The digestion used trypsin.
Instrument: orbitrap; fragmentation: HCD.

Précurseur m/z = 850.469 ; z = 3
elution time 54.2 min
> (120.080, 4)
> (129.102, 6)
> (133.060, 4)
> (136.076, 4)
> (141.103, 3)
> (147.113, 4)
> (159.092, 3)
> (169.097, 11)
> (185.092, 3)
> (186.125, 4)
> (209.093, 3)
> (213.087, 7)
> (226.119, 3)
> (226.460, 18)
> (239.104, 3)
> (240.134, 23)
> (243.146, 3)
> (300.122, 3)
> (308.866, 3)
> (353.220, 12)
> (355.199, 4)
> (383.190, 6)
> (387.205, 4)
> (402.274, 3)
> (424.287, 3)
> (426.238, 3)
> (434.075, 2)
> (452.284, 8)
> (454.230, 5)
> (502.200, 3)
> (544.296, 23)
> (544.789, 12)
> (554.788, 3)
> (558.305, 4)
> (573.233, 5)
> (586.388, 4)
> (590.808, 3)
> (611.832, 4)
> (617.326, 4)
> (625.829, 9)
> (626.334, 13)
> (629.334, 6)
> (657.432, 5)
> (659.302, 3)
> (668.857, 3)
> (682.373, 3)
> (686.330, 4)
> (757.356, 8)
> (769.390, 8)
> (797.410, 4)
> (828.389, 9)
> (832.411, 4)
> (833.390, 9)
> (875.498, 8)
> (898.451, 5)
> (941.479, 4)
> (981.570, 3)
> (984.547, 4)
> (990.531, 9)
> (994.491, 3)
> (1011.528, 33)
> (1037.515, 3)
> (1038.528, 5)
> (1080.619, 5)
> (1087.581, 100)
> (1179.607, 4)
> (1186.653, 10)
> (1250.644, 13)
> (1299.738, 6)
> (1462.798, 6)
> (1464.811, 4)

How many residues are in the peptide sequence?
26 residues in total.

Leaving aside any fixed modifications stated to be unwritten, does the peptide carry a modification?
No, none.

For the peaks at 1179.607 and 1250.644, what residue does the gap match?
The observed gap, 71.037, agrees with the residue mass of alanine (A), 71.037.

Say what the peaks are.
147.113,y1
402.274,y4
586.388,y6
657.432,y7
875.498,y9
990.531,y10
1087.581,y11
544.296,y11^2+
1186.653,y12
1299.738,y13
243.146,b2
558.305,b5
629.334,b6
898.451,b9
1011.528,b10
554.788,b11^2+
1179.607,b12
1250.644,b13
625.829,b13^2+
682.373,b14^2+
1462.798,b15
129.102,y1-H2O
226.119,b2-NH3
994.491,b10-NH3
617.326,b13-NH3^2+
141.103,internal PA-CO
169.097,internal PA
185.092,internal PD-CO
213.087,internal PD
240.134,internal PAA
300.122,internal PDS
353.220,internal IPAA
383.190,internal PDGI
387.205,internal PAFA
452.284,internal PAALV
502.200,internal PDSMA
573.233,internal PDSMAA
120.080,F immonium
626.334,b13^2+ 13C

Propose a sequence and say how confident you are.
NKPAFAPDGIPAALVPDSMAALAALK (0.99)